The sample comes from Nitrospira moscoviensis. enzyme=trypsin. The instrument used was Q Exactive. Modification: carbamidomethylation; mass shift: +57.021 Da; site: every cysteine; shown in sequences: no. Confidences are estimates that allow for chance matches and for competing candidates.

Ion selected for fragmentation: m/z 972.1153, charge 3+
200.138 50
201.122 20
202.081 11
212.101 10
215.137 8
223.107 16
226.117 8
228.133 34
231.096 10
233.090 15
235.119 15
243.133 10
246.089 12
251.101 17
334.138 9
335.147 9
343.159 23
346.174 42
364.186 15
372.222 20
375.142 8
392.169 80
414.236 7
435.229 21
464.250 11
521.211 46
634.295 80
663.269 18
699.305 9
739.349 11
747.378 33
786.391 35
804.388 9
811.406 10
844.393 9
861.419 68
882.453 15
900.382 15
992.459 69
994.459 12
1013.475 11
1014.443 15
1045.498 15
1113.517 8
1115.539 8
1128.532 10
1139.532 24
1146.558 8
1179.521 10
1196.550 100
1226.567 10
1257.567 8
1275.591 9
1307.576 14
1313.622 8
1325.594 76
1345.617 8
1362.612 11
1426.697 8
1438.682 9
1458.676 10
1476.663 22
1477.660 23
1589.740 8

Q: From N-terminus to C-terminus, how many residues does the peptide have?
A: 25 residues in total.

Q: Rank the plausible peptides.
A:
- YSLVNPHAYTESNIEGFMNILEGCR (0.99)

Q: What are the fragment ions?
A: {"int. NI-CO": 200.138, "int. SL": 201.122, "int. SN": 202.081, "int. NP": 212.101, "int. IE-CO": 215.137, "a2": 223.107, "int. NI": 228.133, "int. TE": 231.096, "b2-H2O": 233.090, "int. PH": 235.119, "int. IE": 243.133, "int. MN": 246.089, "b2": 251.101, "int. EGF": 334.138, "y2": 335.147, "b3-H2O": 346.174, "b3": 364.186, "y3-NH3": 375.142, "y3": 392.169, "int. SLVN": 414.236, "y4": 521.211, "y5": 634.295, "int. PHAYTE": 699.305, "y6": 747.378, "b7": 811.406, "y7-NH3": 844.393, "y7": 861.419, "b8": 882.453, "y8": 992.459, "b9": 1045.498, "b10-H2O": 1128.532, "y9": 1139.532, "b10": 1146.558, "y10-NH3": 1179.521, "y10": 1196.550, "y21++": 1226.567, "b11-H2O": 1257.567, "b11": 1275.591, "y11-H2O": 1307.576, "y11": 1325.594, "b12-NH3": 1345.617, "b12": 1362.612, "y12": 1438.682, "b13-H2O": 1458.676, "b13": 1476.663, "b13 isotope": 1477.660, "b14": 1589.740}

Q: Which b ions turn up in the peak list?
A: b2, b3, b7, b8, b9, b10, b11, b12, b13 and b14.